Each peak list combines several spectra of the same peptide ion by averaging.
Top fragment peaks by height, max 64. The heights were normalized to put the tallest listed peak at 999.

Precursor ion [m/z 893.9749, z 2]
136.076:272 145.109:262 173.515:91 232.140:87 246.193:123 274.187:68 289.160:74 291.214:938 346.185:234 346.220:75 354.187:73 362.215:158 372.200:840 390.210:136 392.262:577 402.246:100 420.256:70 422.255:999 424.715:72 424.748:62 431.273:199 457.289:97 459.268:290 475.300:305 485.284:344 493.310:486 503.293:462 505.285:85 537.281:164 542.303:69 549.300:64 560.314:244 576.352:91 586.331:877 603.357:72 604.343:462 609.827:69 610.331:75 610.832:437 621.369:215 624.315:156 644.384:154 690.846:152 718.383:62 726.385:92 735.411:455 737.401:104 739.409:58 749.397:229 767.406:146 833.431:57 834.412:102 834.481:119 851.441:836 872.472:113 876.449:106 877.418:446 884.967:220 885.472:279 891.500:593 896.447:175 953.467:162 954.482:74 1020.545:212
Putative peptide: [iTRAQ4plex]-SGTLTYEGVNQTTK[iTRAQ4plex] (high)
Formula: C71[13C]6H127N19[15N]2O27
Calculated monoisotopic mass: 1785.9352 Da
Intensity explained: 61%
Order not shown by the fragments: none
Peak identities: immonium Y (136.076), whole tag (145.109), b1 (232.140), y1-NH3 (274.187), b2 (289.160), y1 (291.214), a3 (362.215), b3-H2O (372.200), b3 (390.210), y2 (392.262), y3-H2O (475.300), b4-H2O (485.284), y3 (493.310), b4 (503.293), a5 (576.352), b5-H2O (586.331), y4-H2O (603.357), b5 (604.343), y4 (621.369), y5-NH3 (718.383), y5 (735.411), a6 (739.409), b6-H2O (749.397), b6 (767.406), y6 (834.481), parent-H2O^2 (884.967), parent-H2O^2 iso1 (885.472), y7 (891.500), b7 (896.447), b8 (953.467), b8 iso1 (954.482), y8 (1020.545)

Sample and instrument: The biological material was derived from Plasmodium falciparum. Fragmented using HCD.